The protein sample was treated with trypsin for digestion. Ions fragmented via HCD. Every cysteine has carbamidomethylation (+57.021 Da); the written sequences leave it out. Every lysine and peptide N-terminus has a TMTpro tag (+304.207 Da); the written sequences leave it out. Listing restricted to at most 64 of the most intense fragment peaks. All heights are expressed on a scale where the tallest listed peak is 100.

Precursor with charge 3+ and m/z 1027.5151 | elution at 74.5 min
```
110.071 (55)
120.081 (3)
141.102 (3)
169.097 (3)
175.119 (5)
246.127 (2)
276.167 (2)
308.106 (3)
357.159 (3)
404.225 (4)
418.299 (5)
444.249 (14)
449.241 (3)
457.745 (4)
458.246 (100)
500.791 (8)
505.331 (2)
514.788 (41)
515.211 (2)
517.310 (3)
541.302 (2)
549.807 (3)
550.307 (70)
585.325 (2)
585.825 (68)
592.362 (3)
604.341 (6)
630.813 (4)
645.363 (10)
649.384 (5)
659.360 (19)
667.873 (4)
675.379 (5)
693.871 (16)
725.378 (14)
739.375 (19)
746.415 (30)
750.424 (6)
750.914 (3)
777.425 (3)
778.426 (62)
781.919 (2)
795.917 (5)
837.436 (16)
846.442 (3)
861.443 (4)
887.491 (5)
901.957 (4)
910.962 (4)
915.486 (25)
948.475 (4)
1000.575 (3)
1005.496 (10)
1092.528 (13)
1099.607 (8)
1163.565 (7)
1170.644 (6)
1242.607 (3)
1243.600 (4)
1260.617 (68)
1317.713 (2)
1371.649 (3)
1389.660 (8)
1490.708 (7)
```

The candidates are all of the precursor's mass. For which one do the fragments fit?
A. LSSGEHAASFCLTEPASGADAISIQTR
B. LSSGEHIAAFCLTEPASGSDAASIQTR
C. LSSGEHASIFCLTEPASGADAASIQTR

B, namely LSSGEHIAAFCLTEPASGSDAASIQTR. Looking at matched b and y ions, we get 12 for A, 34 for B and 15 for C.

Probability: 99%
Peak labels: 458.246 [b6++], 550.307 [b8++], 585.825 [b9++], 1260.617 [y13], 778.426 [b5], 110.071 [immonium H], 514.788 [b7++], 746.415 [y7], 915.486 [b6], 739.375 [b11++], 659.360 [b10++], 837.436 [b13-H2O++], 1092.528 [y11], 1005.496 [y10], 1099.607 [b8], 1389.660 [y14], 1490.708 [y15], 1163.565 [y12], 604.341 [y5], 1170.644 [b9], 887.491 [a6], 795.917 [b12++], 175.119 [y1], 675.379 [y6], 418.299 [b1], 649.384 [b4], 630.813 [y13++], 901.957 [b14-H2O++], 861.443 [y8], 404.225 [y3], 948.475 [y9], 910.962 [b14++], 1243.600 [y13-NH3], 1242.607 [y13-H2O], 449.241 [b6-H2O++], 141.102 [int PA-CO], 846.442 [b13++], 517.310 [y4], 169.097 [int PA], 592.362 [b3], 120.081 [immonium F], 1371.649 [y14-H2O], 308.106 [int FC], 505.331 [b2], 1317.713 [b10], 541.302 [b8-H2O++], 515.211 [int PASGSD], 276.167 [y2]